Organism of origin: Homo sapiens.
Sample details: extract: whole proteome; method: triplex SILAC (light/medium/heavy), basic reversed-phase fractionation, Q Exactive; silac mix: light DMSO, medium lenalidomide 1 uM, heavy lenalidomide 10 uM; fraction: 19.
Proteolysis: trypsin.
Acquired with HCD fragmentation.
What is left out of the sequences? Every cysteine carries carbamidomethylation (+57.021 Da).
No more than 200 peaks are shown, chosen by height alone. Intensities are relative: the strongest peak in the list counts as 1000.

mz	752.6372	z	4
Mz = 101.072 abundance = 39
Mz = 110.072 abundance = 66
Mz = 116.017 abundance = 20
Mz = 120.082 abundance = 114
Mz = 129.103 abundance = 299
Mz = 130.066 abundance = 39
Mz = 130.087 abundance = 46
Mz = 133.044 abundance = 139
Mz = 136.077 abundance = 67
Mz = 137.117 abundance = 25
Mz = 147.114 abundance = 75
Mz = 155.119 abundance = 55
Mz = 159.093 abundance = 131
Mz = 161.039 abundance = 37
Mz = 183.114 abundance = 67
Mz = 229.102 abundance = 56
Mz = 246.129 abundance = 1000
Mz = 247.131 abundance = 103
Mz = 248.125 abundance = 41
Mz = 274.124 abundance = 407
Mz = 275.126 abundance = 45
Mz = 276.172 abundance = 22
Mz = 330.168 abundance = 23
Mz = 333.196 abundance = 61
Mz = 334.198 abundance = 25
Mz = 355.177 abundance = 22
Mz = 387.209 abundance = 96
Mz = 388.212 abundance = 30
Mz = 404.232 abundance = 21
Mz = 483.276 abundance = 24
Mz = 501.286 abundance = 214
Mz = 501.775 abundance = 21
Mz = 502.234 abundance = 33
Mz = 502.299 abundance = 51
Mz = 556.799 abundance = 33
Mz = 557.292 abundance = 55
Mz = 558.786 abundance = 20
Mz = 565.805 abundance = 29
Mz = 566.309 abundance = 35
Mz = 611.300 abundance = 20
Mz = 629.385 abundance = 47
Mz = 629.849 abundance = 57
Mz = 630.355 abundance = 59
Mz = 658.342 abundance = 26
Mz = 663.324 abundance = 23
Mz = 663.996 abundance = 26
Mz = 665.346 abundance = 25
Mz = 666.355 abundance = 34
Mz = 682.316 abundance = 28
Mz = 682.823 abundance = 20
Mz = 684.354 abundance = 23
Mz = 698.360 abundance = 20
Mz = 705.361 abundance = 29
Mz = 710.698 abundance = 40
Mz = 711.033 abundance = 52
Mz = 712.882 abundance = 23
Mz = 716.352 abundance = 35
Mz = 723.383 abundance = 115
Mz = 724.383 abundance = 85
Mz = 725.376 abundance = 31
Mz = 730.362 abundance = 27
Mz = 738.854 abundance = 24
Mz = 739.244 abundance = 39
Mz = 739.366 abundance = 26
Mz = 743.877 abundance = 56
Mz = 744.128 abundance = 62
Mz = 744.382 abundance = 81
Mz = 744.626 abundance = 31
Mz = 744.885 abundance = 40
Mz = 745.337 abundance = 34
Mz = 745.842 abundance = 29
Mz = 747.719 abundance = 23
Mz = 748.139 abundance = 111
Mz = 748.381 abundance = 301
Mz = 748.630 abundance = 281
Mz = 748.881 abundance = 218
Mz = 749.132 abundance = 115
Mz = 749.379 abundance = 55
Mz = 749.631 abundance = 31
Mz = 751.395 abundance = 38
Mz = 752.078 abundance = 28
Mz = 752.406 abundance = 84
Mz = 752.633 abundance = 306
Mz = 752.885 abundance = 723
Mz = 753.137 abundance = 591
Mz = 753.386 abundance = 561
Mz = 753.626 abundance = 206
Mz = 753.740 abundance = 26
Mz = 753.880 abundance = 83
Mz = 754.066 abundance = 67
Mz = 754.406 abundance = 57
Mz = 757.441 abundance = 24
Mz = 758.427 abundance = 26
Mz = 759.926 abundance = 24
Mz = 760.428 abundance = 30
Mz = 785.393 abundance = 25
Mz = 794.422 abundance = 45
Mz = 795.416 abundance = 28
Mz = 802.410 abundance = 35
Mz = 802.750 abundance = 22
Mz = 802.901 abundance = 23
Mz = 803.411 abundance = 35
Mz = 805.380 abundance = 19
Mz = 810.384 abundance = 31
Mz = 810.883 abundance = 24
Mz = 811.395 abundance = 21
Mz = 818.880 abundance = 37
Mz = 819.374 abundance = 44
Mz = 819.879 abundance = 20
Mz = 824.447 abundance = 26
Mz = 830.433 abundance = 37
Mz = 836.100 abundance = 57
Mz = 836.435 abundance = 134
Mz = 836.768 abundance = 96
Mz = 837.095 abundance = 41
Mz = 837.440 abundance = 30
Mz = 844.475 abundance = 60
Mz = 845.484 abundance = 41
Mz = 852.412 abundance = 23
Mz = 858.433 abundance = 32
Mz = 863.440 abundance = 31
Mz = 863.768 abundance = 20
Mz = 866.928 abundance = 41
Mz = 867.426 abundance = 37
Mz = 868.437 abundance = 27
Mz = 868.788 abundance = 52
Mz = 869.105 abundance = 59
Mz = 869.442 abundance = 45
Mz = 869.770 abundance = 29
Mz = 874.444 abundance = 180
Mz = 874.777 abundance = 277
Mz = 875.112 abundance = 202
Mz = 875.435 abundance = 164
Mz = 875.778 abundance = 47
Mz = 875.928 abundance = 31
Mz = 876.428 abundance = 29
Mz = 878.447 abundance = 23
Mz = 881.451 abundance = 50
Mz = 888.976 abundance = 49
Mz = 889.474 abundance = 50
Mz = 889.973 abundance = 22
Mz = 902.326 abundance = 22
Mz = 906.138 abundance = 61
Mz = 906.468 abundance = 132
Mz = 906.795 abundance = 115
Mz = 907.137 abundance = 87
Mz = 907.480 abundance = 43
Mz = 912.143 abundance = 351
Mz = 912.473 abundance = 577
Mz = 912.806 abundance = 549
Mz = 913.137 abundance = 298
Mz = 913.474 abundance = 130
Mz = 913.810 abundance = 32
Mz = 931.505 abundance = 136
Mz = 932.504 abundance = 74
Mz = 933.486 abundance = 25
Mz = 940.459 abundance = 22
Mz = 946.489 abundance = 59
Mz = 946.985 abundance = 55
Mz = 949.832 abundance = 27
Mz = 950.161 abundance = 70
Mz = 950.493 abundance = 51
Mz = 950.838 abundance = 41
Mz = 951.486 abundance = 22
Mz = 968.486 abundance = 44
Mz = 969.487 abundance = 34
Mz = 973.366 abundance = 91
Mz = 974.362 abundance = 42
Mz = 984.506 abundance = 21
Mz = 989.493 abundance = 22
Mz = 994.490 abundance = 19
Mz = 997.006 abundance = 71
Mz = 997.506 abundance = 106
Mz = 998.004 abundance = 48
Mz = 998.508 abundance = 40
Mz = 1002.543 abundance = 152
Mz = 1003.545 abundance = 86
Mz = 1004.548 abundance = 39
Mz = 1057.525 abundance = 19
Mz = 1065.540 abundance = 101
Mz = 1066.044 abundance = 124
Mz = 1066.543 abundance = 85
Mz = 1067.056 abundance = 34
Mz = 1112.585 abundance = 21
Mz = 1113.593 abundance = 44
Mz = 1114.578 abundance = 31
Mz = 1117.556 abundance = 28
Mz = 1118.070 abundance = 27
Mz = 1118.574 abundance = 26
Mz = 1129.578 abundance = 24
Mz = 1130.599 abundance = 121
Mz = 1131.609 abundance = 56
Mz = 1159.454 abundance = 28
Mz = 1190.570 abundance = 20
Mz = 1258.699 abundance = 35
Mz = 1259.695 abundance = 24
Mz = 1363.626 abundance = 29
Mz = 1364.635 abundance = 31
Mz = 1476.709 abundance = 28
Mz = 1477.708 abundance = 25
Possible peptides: {"CLLDTFKHTDEEFLKQASSQKPAWK": 0.99}
Modifications: only the fixed ones | Monoisotopic mass: 3006.4909 Da | Matched intensity: 71% | Source protein: Integrin-linked kinase-associated serine/threonine phosphatase 2C (ILKAP, Q9H0C8) | Protein positions: 190-214 | Organism: Homo sapiens | Neutral mass: 3006.520 Da | Residues the ladder does not order: none
Annotation:
| m/z | ion |
|---|---|
| 101.072 | Imm-Q |
| 110.072 | Imm-H |
| 120.082 | Imm-F |
| 129.103 | y1-H2O |
| 130.087 | y1-NH3 |
| 133.044 | a1 |
| 147.114 | y1 |
| 159.093 | Imm-W |
| 246.129 | a2 |
| 247.131 | a2 iso1 |
| 274.124 | b2 |
| 275.126 | b2 iso1 |
| 276.172 | int. FK |
| 330.168 | int. LDT |
| 333.196 | y2 |
| 334.198 | y2 iso1 |
| 355.177 | int. PAW |
| 387.209 | b3 |
| 388.212 | b3 iso1 |
| 404.232 | y3 |
| 483.276 | y4-H2O |
| 501.286 | y4 |
| 501.775 | y9++ |
| 502.234 | b4 |
| 556.799 | y10-H2O++ |
| 557.292 | y10-NH3++ |
| 558.786 | b9++ |
| 565.805 | y10++ |
| 566.309 | y10++ iso1 |
| 629.385 | y5 |
| 629.849 | y11++ |
| 630.355 | y11++ iso1 |
| 684.354 | y23++++ |
| 710.698 | y18+++ |
| 711.033 | y18+++ iso1 |
| 745.337 | b12++ |
| 745.842 | b12++ iso1 |
| 748.139 | prec-H2O++++ |
| 748.381 | prec-NH3++++ |
| 748.630 | prec-NH3++++ iso1 |
| 748.881 | prec-NH3++++ iso2 |
| 749.132 | prec-NH3++++ iso3 |
| 752.633 | prec++++ |
| 752.885 | prec++++ iso1 |
| 753.137 | prec++++ iso2 |
| 753.386 | prec++++ iso3 |
| 757.441 | y6 |
| 759.926 | y13++ |
| 760.428 | y13++ iso1 |
| 802.410 | y20+++ |
| 802.750 | y20+++ iso1 |
| 818.880 | b13++ |
| 824.447 | y14++ |
| 836.100 | y21+++ |
| 836.435 | y21+++ iso1 |
| 836.768 | y21+++ iso2 |
| 837.095 | y21+++ iso3 |
| 844.475 | y7 |
| 845.484 | y7 iso1 |
| 874.444 | y22+++ |
| 874.777 | y22+++ iso1 |
| 875.112 | y22+++ iso2 |
| 878.447 | b7 |
| 888.976 | y15++ |
| 889.474 | y15++ iso1 |
| 889.973 | y15++ iso2 |
| 912.143 | y23+++ |
| 912.473 | y23+++ iso1 |
| 912.806 | y23+++ iso2 |
| 913.137 | y23+++ iso3 |
| 931.505 | y8 |
| 932.504 | y8 iso1 |
| 946.489 | y16++ |
| 946.985 | y16++ iso1 |
| 949.832 | y24+++ |
| 950.161 | y24+++ iso1 |
| 950.493 | y24+++ iso2 |
| 994.490 | b16-H2O++ |
| 997.006 | y17++ |
| 997.506 | b8-H2O |
| 998.508 | b8-H2O iso1 |
| 1002.543 | y9 |
| 1003.545 | y9 iso1 |
| 1004.548 | y9 iso2 |
| 1065.540 | y18++ |
| 1066.044 | y18++ iso1 |
| 1066.543 | y18++ iso2 |
| 1112.585 | y10-H2O |
| 1129.578 | y19++ |
| 1130.599 | y10 |
| 1131.609 | y10 iso1 |
| 1258.699 | y11 |
| 1259.695 | y11 iso1 |